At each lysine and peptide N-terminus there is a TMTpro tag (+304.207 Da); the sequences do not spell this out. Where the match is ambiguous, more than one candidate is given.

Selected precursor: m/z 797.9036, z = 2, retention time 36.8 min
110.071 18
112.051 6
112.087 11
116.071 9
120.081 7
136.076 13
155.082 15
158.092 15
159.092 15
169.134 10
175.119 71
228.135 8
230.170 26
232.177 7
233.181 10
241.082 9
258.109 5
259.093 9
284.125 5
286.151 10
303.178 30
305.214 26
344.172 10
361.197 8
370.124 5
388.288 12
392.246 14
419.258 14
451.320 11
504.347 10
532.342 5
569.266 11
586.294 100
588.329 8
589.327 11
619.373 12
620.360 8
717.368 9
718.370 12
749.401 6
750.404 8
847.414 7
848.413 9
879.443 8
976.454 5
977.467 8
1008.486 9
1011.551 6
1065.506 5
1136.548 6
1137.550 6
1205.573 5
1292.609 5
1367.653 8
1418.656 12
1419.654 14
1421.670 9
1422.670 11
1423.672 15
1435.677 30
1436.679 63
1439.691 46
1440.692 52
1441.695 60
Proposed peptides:
1. SVEEEEQVWR (almost certain)
Modified residues: only the fixed ones
Chemical formula: C63[13C]7H108N16[15N]2O24
Calculated monoisotopic mass: 1593.7959 Da
Mass error: -2.1 ppm
Cleavages seen: 7 of 9
From protein: Ribosome-binding protein 1 (RRBP1, Q9P2E9)
Residues: 1148-1157
Species: Homo sapiens
Observed mass: 1593.793 Da
Assignments:
- R-NH3 immonium, 112.087
- y1-NH3, 158.092
- W immonium, 159.092
- y1, 175.119
- tag ion, 305.214
- y2-NH3, 344.172
- y2, 361.197
- b1, 392.246
- y4, 588.329
- b3, 620.360
- y5, 717.368
- b4, 749.401

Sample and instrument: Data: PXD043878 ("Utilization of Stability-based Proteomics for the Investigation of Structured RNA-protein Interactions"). Biological source: Homo sapiens. Sample details: strain: LNCaP; material: nuclear lysate. The proteins had been digested by trypsin. Data were collected with HCD fragmentation on Orbitrap Exploris 480.